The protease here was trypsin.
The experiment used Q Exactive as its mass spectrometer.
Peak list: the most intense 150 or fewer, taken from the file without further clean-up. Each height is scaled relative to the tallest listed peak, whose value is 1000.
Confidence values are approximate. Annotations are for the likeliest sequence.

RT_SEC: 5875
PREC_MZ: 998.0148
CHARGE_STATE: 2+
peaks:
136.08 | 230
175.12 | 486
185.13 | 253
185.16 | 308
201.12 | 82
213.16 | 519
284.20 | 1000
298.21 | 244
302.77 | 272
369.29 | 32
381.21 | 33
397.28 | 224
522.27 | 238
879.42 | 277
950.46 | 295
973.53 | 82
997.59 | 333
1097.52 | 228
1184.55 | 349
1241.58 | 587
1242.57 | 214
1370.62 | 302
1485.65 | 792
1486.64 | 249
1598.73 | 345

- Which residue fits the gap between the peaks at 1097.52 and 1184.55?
  A difference of 87.03 is observed; it matches serine (S), residue mass 87.03.

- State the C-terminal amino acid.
  R (arginine).

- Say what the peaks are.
  175.12 y1 | 185.13 int. LA | 185.16 a2 | 213.16 b2 | 284.20 b3 | 298.21 int. LAL | 369.29 a4 | 397.28 b4 | 522.27 y4 | 879.42 y7 | 950.46 y8 | 1097.52 y9 | 1184.55 y10 | 1241.58 y11 | 1242.57 y11 13C | 1370.62 y12 | 1485.65 y13 | 1486.64 y13 13C | 1598.73 y14

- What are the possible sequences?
  VLALLDEGSFAELDEFAR (prob. 0.99)